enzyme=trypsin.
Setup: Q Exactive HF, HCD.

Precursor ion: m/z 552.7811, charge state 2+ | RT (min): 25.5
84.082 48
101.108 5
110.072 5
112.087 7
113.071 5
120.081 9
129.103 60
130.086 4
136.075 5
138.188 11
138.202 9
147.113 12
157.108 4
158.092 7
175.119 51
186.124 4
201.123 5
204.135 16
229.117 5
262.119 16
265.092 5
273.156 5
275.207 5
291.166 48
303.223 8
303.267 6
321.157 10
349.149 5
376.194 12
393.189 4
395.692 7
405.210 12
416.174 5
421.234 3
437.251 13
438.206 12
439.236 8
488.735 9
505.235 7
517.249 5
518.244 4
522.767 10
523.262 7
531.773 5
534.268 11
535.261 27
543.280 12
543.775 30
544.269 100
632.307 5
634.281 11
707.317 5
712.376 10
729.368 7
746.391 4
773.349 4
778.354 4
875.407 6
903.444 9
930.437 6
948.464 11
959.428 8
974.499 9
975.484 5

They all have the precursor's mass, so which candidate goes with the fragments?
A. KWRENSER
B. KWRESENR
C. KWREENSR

C. For the b and y ions, the match counts are 6 for A, 6 for B and 8 for C.

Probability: 99%
Annotation:
84.082  imm K-NH3
101.108  a1
112.087  imm R-NH3
157.108  y1-H2O
158.092  y1-NH3
175.119  y1
376.194  y3
395.692  y6++
488.735  y7++
505.235  y4
543.775  precursor-H2O++
544.269  precursor-NH3++
634.281  y5
729.368  b5
773.349  y6-NH3
930.437  b7
959.428  y7-NH3